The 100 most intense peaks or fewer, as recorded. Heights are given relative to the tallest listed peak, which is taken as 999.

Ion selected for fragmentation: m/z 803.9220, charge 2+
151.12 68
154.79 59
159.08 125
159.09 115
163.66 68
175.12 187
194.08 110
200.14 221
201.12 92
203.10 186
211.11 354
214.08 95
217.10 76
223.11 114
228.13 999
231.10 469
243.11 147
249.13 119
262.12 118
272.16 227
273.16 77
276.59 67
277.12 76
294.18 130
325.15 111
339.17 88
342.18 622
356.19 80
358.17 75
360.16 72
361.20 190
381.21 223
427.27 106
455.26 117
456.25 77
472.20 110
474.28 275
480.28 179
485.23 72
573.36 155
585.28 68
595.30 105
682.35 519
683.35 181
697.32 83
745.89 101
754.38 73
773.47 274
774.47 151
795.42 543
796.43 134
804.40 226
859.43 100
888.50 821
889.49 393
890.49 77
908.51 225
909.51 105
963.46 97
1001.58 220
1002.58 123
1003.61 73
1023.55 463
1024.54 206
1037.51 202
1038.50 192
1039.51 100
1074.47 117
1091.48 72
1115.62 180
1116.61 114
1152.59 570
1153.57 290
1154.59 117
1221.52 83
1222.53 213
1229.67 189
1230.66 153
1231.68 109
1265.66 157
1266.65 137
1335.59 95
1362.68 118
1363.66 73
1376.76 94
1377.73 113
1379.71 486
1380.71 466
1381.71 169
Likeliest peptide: VQNLEDIISDVSFK
Confidence in the match: 0.99
PTMs: none
Elemental formula: C71H115N17O25
Cleavages seen: 12 of 13
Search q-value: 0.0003
Observed mass: 1605.829 Da
Order taken from the database: F13-K14
Peak assignments: 228.13 -> b2, 342.18 -> b3, 1152.59 -> y10, 795.42 -> y7, 682.35 -> y6, 1379.71 -> y12, 1380.71 -> y12 iso1, 1023.55 -> y9, 211.11 -> b2-NH3, 908.51 -> y8, 381.21 -> y3, 200.14 -> a2, 683.35 -> y6 iso1, 480.28 -> y4, 1381.71 -> y12 iso2, 1265.66 -> y11, 243.11 -> int QN, 1266.65 -> y11 iso1, 796.43 -> y7 iso1, 294.18 -> y2, 1362.68 -> y12-NH3, 455.26 -> b4, 325.15 -> b3-NH3, 472.20 -> int NLED, 427.27 -> a4, 909.51 -> y8 iso1, 595.30 -> y5, 745.89 -> y13-NH3^2, 201.12 -> int IS, 754.38 -> y13^2

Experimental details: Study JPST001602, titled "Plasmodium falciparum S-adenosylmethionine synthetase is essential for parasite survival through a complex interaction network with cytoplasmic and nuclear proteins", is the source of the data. The proteins were cleaved with trypsin. Spectra were acquired by HCD fragmentation.